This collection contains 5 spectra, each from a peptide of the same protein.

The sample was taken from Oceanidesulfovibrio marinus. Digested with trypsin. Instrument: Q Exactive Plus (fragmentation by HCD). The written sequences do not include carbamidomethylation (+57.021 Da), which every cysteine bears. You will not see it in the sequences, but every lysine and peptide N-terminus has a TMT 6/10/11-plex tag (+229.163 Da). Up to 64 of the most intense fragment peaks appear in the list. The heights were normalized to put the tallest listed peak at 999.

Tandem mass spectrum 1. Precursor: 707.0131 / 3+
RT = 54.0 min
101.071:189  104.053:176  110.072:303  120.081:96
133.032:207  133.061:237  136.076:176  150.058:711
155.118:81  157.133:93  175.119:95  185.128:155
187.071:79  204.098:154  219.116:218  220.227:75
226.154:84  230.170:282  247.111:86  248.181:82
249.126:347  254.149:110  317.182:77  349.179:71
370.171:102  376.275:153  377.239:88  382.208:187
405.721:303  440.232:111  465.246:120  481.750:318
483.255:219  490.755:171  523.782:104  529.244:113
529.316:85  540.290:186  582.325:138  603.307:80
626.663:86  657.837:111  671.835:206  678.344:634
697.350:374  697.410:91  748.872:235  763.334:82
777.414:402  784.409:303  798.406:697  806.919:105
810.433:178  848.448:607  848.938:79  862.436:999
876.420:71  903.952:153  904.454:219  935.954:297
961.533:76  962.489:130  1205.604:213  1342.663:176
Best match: FWDVALEDHPGVQM[Oxidation]VM
Confidence: 99%
Next best: none close
Peak assignments: imm. Q (101.071), imm. M (104.053), imm. H (110.072), imm. F (120.081), y1 (150.058), int(AL-CO) (157.133), int(AL) (185.128), int(M[Oxidation]V-CO) (219.116), intact tag (230.170), int(M[Oxidation]V) (247.111), y2 (249.126), int(PGV) (254.149), b1 (377.239), int(PGVQ) (382.208), int(PGVQM[Oxidation]) (529.244), b9++ (671.835), b3 (678.344), b11++ (748.872), b4 (777.414), b12++ (798.406), b5 (848.448), b13++ (862.436), b14++ (935.954), b6 (961.533), b8 (1205.604), b9 (1342.663)

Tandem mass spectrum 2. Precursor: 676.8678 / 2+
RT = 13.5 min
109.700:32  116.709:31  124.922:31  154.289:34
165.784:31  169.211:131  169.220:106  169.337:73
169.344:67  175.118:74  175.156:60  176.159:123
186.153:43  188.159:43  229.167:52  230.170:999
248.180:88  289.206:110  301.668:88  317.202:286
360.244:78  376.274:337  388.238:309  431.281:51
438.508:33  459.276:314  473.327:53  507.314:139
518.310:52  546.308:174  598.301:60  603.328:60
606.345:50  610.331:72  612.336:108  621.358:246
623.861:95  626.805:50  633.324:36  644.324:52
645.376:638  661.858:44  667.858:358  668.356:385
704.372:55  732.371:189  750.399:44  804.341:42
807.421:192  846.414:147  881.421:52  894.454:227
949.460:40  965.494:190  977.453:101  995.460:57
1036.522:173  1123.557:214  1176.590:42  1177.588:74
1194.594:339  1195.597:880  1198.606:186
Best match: SAASGENMK
Confidence: 99%
Next best: none close
Peak assignments: intact tag (230.170), a1 (289.206), b1 (317.202), a2 (360.244), y1 (376.274), b2 (388.238), a3 (431.281), b3 (459.276), y2 (507.314), a4 (518.310), b4 (546.308), b5 (603.328), y3 (621.358), prec-H2O++ (667.858), prec-NH3++ (668.356), a6 (704.372), b6 (732.371), y4 (750.399), y5 (807.421), b7 (846.414), y6 (894.454), a8 (949.460), y7 (965.494), b8 (977.453), y8 (1036.522)

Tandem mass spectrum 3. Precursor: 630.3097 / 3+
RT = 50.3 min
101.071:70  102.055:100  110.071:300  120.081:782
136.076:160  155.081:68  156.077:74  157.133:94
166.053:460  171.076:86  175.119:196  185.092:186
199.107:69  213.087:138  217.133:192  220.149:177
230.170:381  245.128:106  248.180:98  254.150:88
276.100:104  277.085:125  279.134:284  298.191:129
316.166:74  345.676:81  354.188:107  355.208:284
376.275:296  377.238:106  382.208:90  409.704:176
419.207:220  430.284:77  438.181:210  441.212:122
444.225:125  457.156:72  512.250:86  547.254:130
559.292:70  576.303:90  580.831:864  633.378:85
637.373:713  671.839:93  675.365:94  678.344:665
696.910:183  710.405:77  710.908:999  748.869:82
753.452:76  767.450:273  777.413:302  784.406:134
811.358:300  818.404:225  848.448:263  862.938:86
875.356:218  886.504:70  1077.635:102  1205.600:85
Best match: FWDVALEDHPGVQM[Oxidation]
Confidence: 99%
Next best: none close
Peak assignments: imm. Q (101.071), imm. E (102.055), imm. H (110.071), imm. F (120.081), y1 (166.053), intact tag (230.170), int(PGV) (254.150), y2-H2O (276.100), y2-NH3 (277.085), b1 (377.238), int(PGVQ) (382.208), y5 (547.254), b9++ (671.839), b3 (678.344), b11++ (748.869), b4 (777.413), b5 (848.448), b8 (1205.600)

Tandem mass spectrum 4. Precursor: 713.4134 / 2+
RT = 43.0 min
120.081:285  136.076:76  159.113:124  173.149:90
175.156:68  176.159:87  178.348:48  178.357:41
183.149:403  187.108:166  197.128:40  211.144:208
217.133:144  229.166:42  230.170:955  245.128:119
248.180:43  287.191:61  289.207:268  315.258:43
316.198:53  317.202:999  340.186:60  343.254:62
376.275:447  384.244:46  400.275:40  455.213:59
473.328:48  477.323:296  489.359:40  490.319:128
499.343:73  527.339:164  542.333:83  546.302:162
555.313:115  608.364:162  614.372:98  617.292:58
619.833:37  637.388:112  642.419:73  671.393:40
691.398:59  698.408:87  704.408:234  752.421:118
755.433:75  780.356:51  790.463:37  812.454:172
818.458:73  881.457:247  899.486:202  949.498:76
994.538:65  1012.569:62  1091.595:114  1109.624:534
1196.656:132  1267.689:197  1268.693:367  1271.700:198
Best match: SPLSGFMTK
Confidence: 99%
Next best: none close
Peak assignments: imm. F (120.081), int(PL-CO) (183.149), int(PL) (211.144), intact tag (230.170), a1 (289.207), b1 (317.202), y1 (376.275), y2 (477.323), a3 (499.343), b3 (527.339), y8++ (555.313), y3 (608.364), b4 (614.372), b5 (671.393), prec-H2O++ (704.408), y4 (755.433), a6 (790.463), y5 (812.454), b6 (818.458), y6 (899.486), b7 (949.498), y7 (1012.569), y8 (1109.624)

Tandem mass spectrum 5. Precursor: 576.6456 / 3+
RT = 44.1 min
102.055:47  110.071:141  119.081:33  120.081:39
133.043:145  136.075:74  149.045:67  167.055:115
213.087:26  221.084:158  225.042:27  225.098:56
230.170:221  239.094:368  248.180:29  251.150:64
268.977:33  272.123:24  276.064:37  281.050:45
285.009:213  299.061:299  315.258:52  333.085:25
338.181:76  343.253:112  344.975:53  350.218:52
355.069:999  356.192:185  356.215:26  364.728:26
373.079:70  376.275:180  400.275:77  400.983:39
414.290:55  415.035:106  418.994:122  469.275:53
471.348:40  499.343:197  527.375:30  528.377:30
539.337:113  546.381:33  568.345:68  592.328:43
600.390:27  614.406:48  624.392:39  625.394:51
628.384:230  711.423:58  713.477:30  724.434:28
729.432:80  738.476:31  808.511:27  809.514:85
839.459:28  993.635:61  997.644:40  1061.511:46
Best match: LGVETCDGVVIHSL
Confidence: 99%
Next best: none close
Peak assignments: imm. E (102.055), imm. H (110.071), imm. C(cam) (133.043), intact tag (230.170), int(DGV) (272.123), a1 (315.258), int(CDG) (333.085), y3-H2O (338.181), b1 (343.253), int(VIH) (350.218), y3 (356.192), b2 (400.275), y4 (469.275), a3 (471.348), b3 (499.343), y5 (568.345), a4 (600.390), b4 (628.384), b5-H2O (711.423), y7 (724.434), b5 (729.432), y8 (839.459), b8 (1061.511)

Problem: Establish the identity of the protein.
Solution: sulfate adenylyltransferase (sat, A0A6P1ZKR7).

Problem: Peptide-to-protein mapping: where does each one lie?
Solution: SPLSGFMTK (55-63), FWDVALEDHPGVQM (144-157), FWDVALEDHPGVQMVM (144-159), LGVETCDGVVIHSL (223-236), SAASGENMK (420-428).

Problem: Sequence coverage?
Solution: Coverage 11% (48/428 residues).